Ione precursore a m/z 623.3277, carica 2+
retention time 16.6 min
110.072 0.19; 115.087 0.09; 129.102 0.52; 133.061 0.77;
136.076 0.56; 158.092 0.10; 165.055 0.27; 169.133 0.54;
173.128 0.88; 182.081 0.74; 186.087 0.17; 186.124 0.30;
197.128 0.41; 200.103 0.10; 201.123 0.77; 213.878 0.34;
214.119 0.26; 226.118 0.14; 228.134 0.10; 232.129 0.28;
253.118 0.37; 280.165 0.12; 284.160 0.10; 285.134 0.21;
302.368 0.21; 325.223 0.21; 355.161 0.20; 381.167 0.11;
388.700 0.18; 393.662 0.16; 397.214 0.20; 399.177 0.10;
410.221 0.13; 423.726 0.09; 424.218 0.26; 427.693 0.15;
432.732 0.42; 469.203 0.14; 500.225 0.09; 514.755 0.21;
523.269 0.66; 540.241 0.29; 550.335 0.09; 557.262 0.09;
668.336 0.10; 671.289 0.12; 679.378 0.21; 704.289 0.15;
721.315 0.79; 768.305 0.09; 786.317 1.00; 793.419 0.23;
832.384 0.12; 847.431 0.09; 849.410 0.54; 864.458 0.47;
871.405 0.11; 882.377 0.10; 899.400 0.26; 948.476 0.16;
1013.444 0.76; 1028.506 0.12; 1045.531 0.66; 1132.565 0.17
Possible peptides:
1) ISPVKPQENAY | 99%
Modified residues: none; Neutral mass: 1244.641 Da; Residues the ladder does not order: P6-N9
What each peak is: 136.076 = imm(Y), 173.128 = a2, 182.081 = y1, 201.123 = b2, 253.118 = y2, 280.165 = b3-H2O, 284.160 = SPV internal, 325.223 = PVK internal, 355.161 = PQE internal, 469.203 = PQEN internal, 514.755 = y9-NH3^2+, 523.269 = y9^2+, 540.241 = PQENA internal, 550.335 = PVKPQ internal, 679.378 = PVKPQE internal, 704.289 = y6-NH3, 721.315 = y6, 832.384 = y7-NH3, 849.410 = y7, 948.476 = y8, 1028.506 = y9-NH3, 1045.531 = y9, 1132.565 = y10

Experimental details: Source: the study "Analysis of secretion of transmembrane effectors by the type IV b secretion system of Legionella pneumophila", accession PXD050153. Sample source (organism): Legionella pneumophila. The peptides come from proteins digested with trypsin. Spectra from Q Exactive, fragmentation method HCD.